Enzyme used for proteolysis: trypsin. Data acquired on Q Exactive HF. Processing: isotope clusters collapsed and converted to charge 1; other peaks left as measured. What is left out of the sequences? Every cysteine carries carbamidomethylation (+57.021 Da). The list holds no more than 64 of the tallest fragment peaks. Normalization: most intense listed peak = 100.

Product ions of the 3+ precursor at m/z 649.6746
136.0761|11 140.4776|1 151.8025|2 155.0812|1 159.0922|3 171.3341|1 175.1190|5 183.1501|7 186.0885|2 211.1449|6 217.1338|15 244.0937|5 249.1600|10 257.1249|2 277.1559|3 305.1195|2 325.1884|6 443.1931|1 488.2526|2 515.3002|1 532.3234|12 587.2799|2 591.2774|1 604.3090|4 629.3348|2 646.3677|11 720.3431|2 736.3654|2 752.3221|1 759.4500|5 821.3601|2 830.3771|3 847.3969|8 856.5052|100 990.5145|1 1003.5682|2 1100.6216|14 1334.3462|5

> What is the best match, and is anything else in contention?
YLGQAADQPFPLNPLFR 99%

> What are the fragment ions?
175.12 y1+, 532.32 y4+, 646.37 y5+, 759.45 y6+, 856.51 y7+, 1003.57 y8+, 1100.62 y9+, 277.16 b2+, 604.31 b6+, 847.40 b8+, 515.30 y4-NH3+, 629.33 y5-NH3+, 587.28 b6-NH3+, 830.38 b8-NH3+, 249.16 a2+, 183.15 PL-CO internal, 186.09 GQ internal, 211.14 PL internal, 244.09 DQ internal, 257.12 GQA internal, 325.19 PLN internal, 136.08 immonium Y

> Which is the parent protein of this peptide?
37S ribosomal protein S35 (BJF96_g9462, A0A2J8EA56), residues 71 to 87.

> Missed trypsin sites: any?
Zero missed sites.

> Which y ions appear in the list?
y1, y4, y5, y6, y7, y8 and y9.